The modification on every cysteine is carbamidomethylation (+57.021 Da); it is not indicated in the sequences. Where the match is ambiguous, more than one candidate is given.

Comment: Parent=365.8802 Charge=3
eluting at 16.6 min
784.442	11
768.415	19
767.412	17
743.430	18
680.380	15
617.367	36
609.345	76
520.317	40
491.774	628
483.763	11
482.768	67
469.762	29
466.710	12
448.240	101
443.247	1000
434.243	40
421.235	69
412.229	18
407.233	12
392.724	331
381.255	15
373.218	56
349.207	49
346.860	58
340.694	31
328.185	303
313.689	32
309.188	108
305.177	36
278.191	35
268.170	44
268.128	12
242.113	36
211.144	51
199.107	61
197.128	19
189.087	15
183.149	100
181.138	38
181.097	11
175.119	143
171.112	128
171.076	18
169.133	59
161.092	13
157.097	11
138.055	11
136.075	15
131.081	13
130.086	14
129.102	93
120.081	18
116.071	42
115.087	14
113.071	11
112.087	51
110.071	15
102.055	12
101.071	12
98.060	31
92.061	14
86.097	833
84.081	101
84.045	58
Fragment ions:
- 175.119: y1 +R
- 373.218: y3 +PT
- 313.689: y5++ +PR
- 349.207: y6++ +A
- 784.442: y7 +S
- 392.724: y7++
- 443.247: y8++ +T
- 491.774: y9++ +P
- 328.185: y9+++
- 211.144: b2 +LP
- 609.345: y5-NH3
- 305.177: y5-NH3++
- 680.380: y6-NH3
- 340.694: y6-NH3++
- 767.412: y7-NH3
- 434.243: y8-H2O++
- 482.768: y9-H2O++
- 183.149: a2
- 161.092: internal-TS-CO
- 171.076: internal-TS-H2O
- 171.112: internal-PT-CO
- 181.097: internal-PT-H2O
- 189.087: internal-TS
- 199.107: internal-PT
- 412.229: internal-SAPR
- 86.097: imm(L/I)
- 112.087: imm(R-NH3)
Top hit: LPTSAPRPTR
Probability: 99%
Mods: none
Molecular formula: C47H82N16O14
Precursor mass error: -0.8 ppm
Bond coverage: 7 of 9
Protein match: Cytoskeleton-associated protein 5 (CKAP5, Q14008)
Measured neutral mass: 1094.619 Da
Order taken from the database: P6-R7, P8-T9

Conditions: Sample species: Homo sapiens. Recorded for this sample: strain: MDA-MB-231; material: conditioned medium (secretome); method: SILAC, Q Exactive. Protein cleavage by trypsin. Fragmentation = HCD.